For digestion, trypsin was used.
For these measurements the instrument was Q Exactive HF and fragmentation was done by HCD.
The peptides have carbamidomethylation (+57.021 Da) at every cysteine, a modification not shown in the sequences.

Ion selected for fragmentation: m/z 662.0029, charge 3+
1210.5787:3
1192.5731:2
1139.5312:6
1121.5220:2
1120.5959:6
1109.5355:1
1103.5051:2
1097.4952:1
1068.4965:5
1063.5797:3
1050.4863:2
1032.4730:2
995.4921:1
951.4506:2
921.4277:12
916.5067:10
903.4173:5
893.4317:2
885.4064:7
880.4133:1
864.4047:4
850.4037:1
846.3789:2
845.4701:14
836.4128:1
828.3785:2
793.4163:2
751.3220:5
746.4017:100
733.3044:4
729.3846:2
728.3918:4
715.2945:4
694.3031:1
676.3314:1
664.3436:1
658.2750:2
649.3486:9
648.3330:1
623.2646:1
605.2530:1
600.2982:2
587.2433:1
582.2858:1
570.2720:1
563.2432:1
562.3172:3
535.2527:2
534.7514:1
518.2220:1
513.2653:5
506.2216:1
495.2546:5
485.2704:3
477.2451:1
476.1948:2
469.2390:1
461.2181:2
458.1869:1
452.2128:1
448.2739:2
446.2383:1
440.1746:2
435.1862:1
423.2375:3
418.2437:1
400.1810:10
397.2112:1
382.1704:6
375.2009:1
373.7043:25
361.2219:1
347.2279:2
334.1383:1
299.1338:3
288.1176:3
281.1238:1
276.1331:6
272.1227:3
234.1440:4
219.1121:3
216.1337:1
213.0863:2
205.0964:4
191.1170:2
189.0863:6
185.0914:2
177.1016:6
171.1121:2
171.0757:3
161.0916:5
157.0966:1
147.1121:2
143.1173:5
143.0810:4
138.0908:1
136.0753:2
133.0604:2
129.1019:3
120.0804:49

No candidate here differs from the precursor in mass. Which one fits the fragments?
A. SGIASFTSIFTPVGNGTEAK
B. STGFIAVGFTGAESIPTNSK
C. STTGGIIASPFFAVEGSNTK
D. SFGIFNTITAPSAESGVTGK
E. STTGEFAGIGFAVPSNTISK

E
How many b and y ions match? 2 for A, 5 for B, 2 for C, 1 for D and 22 for E.

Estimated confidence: confident
Peak annotations: y7 at 746.4017; imm F at 120.0804; y7(2+) at 373.7043; y8 at 845.4701; b10 at 921.4277; internal PSNT at 400.1810; y9 at 916.5067; y6 at 649.3486; internal FAG at 276.1331; y11 at 1120.5959; internal GF-CO at 177.1016; b2 at 189.0863; b12 at 1139.5312; b10-H2O at 903.4173; b8 at 751.3220; b11 at 1068.4965; a2 at 161.0916; internal GI-CO at 143.1173; internal PSNTI at 513.2653; internal GF at 205.0964; y2 at 234.1440; y7-H2O at 728.3918; b9 at 864.4047; b3-H2O at 272.1227; internal FA at 219.1121; internal PSN at 299.1338; b2-H2O at 171.0757; internal TGE at 288.1176; y5 at 562.3172; y8(2+) at 423.2375; y1-H2O at 129.1019; y10 at 1063.5797; b11-H2O at 1050.4863; internal PS at 185.0914; b12-H2O at 1121.5220; y4 at 448.2739; y1 at 147.1121; y3 at 347.2279; b5 at 476.1948; internal FA-CO at 191.1170; internal GI at 171.1121; internal PSNTIS at 600.2982; a10 at 893.4317; internal TGEF at 435.1862; b6-H2O at 605.2530; internal PSN-H2O at 281.1238; b5-H2O at 458.1869; a9 at 836.4128; b7 at 694.3031; internal GEF at 334.1383; b6 at 623.2646; internal GIGF at 375.2009; y2-H2O at 216.1337; internal PS-CO at 157.0966